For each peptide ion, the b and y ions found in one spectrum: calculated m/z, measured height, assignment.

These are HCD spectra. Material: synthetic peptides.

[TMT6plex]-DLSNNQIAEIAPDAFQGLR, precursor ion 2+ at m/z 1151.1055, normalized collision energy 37
175.1190:19 "y1"
288.2030:2 "y2"
345.1971:53 "b1"
458.2812:25 "b2"
473.2831:7 "y4"
545.3132:20 "b3"
620.3515:5 "y5"
659.3562:17 "b4"
691.3886:100 "y6"
773.3991:24 "b5"
806.4155:3 "y7"
901.4577:45 "b6"
903.4683:29 "y8"
974.5054:28 "y9"
1014.5417:22 "b7"
1085.5789:16 "b8"
1087.5895:18 "y10"
1214.6215:23 "b9"
1216.6321:9 "y11"
1287.6692:23 "y12"
1327.7056:8 "b10"
1398.7427:7 "b11"
1400.7533:8 "y13"

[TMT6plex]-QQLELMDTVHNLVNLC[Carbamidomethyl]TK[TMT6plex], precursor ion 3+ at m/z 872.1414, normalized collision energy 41
358.2288:23 "b1"
376.2757:64 "y1"
477.3234:31 "y2"
486.2874:40 "b2"
599.3714:30 "b3"
637.3541:46 "y3"
712.8739:16 "b10²⁺"
728.4140:100 "b4"
750.4381:27 "y4"
769.8954:12 "b11²⁺"
841.4981:63 "b5"
864.4811:43 "y5"
963.5494:28 "y6"
972.5386:24 "b6"
1076.6335:10 "y7"
1087.5656:57 "b7"
1188.6132:39 "b8"
1190.6765:15 "y8"
1287.6816:21 "b9"
1327.7354:3 "y9"

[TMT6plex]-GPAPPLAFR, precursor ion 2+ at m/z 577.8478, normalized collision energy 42
175.1190:60 "y1"
287.1917:38 "b1"
302.1843:2 "y5²⁺"
322.1874:8 "y2"
350.7107:7 "y6²⁺"
384.2444:6 "b2"
393.2245:6 "y3"
455.2816:100 "b3"
506.3085:2 "y4"
552.3343:6 "b4"
603.3613:6 "y5"
700.4141:15 "y6"
762.4711:10 "b6"
771.4512:2 "y7"
833.5082:7 "b7"
868.5040:10 "y8"

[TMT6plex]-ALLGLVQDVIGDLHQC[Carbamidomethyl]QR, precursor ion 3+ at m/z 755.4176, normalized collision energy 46
175.1190:8 "y1"
301.2073:26 "b1"
303.1775:3 "y2"
364.6665:5 "y5²⁺"
414.2914:37 "b2"
463.2082:8 "y3"
527.3754:27 "b3"
584.3969:100 "b4"
591.2668:13 "y4"
697.4810:60 "b5"
728.3257:10 "y5"
796.5494:14 "b6"
841.4097:18 "y6"
924.6080:2 "b7"
956.4366:2 "y7"
1013.4581:11 "y8"
1039.6349:9 "b8"
1126.5422:6 "y9"
1225.6106:2 "y10"
1340.6376:1 "y11"

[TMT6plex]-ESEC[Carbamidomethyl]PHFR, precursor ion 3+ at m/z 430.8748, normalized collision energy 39
175.1190:85 "y1"
230.1268:27 "y3²⁺"
278.6532:23 "y4²⁺"
322.1874:74 "y2"
446.2448:50 "b2"
459.2463:70 "y3"
556.2991:100 "y4"
575.2874:32 "b3"
716.3297:9 "y5"
735.3181:11 "b4"

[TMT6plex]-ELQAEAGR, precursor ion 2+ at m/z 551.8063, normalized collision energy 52
175.1190:84 "y1"
232.1404:14 "y2"
303.1775:56 "y3"
359.2128:100 "b1"
432.2201:7 "y4"
472.2969:66 "b2"
503.2572:12 "y5"
600.3555:72 "b3"
631.3158:4 "y6"
671.3926:23 "b4"
744.3999:14 "y7"
800.4351:9 "b5"

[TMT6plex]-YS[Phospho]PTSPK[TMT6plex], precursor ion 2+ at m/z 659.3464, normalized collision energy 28
376.2757:7 "y1"
393.2336:21 "b1"
473.3285:49 "y2"
560.2319:50 "b2"
560.3605:16 "y3"
661.4082:3 "y4"
758.4610:100 "y5"
925.4594:1 "y6"

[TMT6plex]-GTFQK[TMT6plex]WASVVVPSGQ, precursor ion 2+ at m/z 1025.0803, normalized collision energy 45
147.0764:39 "y1"
204.0979:31 "y2"
287.1917:18 "b1"
291.1299:21 "y3"
388.1827:31 "y4"
388.2393:30 "b2"
487.2511:2 "y5"
535.3077:30 "b3"
639.3740:100 "b7²⁺"
663.3663:45 "b4"
682.8900:93 "b8²⁺"
732.4242:8 "b9²⁺"
781.9584:2 "b10²⁺"
1020.6243:23 "b5"
1206.7035:13 "b6"
1277.7407:11 "b7"
1364.7727:6 "b8"
1463.8411:1 "b9"

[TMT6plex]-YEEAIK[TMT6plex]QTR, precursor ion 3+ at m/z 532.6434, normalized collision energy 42
175.1190:100 "y1"
276.1666:14 "y2"
381.2452:6 "y4²⁺"
393.2336:29 "b1"
404.2252:11 "y3"
437.7872:6 "y5²⁺"
473.3058:42 "y6²⁺"
522.2761:48 "b2"
537.8271:34 "y7²⁺"
596.8525:72 "b6²⁺"
602.3484:26 "y8²⁺"
651.3187:71 "b3"
660.8818:20 "b7²⁺"
722.3558:71 "b4"
761.4831:7 "y4"
835.4399:21 "b5"
874.5671:4 "y5"
945.6043:6 "y6"
1074.6469:4 "y7"
1203.6895:6 "y8"

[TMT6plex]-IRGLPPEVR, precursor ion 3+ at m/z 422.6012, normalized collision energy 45
175.1190:100 "y1"
250.1813:37 "b2²⁺"
250.6450:5 "y4²⁺"
274.1874:87 "y2"
278.6920:32 "b3²⁺"
299.1714:3 "y5²⁺"
335.2341:60 "b4²⁺"
343.2543:24 "b1"
383.7605:35 "b5²⁺"
403.2299:7 "y3"
432.2869:9 "b6²⁺"
496.8082:3 "b7²⁺"
499.3554:7 "b2"
500.2827:48 "y4"
556.3768:6 "b3"
597.3355:27 "y5"
669.4609:7 "b4"
710.4196:2 "y6"
767.4410:8 "y7"

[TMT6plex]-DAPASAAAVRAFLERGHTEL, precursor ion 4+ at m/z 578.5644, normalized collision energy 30
132.1019:16 "y1"
261.1445:4 "y2"
345.1971:6 "b1"
362.1922:6 "y3"
416.2343:65 "b2"
523.9547:6 "y14³⁺"
547.6337:9 "y15³⁺"
576.6444:17 "y16³⁺"
584.3242:43 "b4"
585.9949:6 "b15³⁺"
605.0021:5 "b16³⁺"
605.8407:5 "b11²⁺"
632.6744:3 "y18³⁺"
650.6884:100 "b17³⁺"
671.3562:20 "b5"
679.3749:8 "b12²⁺"
684.3710:34 "b18³⁺"
714.3913:6 "y12²⁺"
727.3852:81 "b19³⁺"
742.3933:10 "b6"
749.9099:27 "y13²⁺"
785.4285:39 "y14²⁺"
820.9470:25 "y15²⁺"
864.4630:36 "y16²⁺"
899.9816:9 "y17²⁺"